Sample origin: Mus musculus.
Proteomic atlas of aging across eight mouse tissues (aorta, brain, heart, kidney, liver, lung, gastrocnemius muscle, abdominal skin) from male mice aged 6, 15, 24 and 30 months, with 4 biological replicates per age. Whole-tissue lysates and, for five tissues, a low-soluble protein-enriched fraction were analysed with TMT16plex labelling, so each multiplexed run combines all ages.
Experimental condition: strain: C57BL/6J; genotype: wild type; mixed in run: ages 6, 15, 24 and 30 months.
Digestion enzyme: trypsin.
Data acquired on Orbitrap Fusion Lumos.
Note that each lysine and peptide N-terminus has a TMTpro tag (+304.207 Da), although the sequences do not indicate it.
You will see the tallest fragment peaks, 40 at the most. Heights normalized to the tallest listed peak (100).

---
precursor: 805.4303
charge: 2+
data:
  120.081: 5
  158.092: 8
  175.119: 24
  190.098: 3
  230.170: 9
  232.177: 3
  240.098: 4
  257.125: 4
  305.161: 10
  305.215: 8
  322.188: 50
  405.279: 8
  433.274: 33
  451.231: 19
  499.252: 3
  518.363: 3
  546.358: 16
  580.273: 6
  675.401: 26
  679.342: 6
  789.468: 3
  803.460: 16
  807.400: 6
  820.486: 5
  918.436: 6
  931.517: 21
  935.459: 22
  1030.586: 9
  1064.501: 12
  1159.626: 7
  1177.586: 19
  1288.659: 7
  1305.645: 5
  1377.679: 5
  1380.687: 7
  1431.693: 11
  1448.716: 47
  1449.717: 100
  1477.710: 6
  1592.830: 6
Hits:
1. QLEQQVEEFR (99%)
Theoretical neutral mass: 1608.8432 Da; Mass error: +1.8 ppm; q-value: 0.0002; Source protein: Apolipoprotein A-IV (Apoa4, P06728); Protein positions: 295-304; Species: Mus musculus; Measured neutral mass: 1608.846 Da; Order not fixed by the main ion series: none
Fragment matches:
y1	175.119
y2	322.188
y3	451.231
y4	580.273
y5	679.342
y6	807.400
y7	935.459
y8	1064.501
y9	1177.586
b1	433.274
b2	546.358
b3	675.401
b4	803.460
b5	931.517
b6	1030.586
b7	1159.626
y1-NH3	158.092
y2-NH3	305.161
y7-NH3	918.436
a1	405.279
a2	518.363
int(QQ)	257.125
int(LEQQ)	499.252
immonium F	120.081
cleaved tag	305.215